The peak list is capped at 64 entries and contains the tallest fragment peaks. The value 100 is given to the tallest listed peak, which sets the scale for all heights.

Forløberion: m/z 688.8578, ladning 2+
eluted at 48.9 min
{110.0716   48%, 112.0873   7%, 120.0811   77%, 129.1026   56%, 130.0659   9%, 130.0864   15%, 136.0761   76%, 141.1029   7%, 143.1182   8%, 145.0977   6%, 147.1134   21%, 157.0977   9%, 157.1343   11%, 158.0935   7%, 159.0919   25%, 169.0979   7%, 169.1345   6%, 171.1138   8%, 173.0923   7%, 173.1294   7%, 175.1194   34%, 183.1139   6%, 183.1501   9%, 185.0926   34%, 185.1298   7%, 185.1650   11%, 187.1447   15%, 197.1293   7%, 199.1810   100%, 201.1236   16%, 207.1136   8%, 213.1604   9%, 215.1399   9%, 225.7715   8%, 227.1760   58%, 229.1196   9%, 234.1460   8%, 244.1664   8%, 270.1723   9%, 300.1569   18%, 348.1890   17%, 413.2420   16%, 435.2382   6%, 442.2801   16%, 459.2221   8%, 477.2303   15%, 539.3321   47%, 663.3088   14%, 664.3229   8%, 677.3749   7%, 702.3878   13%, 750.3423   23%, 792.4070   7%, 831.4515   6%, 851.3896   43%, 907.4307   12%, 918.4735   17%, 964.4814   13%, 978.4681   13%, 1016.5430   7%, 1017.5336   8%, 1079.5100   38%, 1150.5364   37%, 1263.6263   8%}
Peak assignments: 129.1026 -> y1-H2O, 130.0864 -> y1-NH3, 147.1134 -> y1, 159.0919 -> Imm-W, 199.1810 -> a2, 227.1760 -> b2, 234.1460 -> y2, 300.1569 -> int LAD, 348.1890 -> y3, 413.2420 -> b4, 459.2221 -> y4-H2O, 477.2303 -> y4, 663.3088 -> y5, 750.3423 -> y6, 851.3896 -> y7, 964.4814 -> y8, 1079.5100 -> y9, 1150.5364 -> y10, 1263.6263 -> y11
Hits:
- LLADITSWENSK (confident)
Modifications: none
Calculated mass: 1375.6983 Da
Precursor error: +2.0 ppm
Measured neutral mass: 1375.701 Da
Order not fixed by the main ion series: none

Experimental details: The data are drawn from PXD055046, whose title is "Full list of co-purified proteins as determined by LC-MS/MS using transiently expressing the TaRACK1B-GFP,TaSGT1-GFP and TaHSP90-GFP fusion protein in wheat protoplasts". The sample under study is from Triticum aestivum. The sample: material: protoplasts; genotype: transient expression of TaSGT1-GFP; treatment: bait TaSGT1-GFP; time: 16 h after transfection; extract: immunoprecipitation eluate. Cleaved with trypsin. Fragmentation technique: HCD.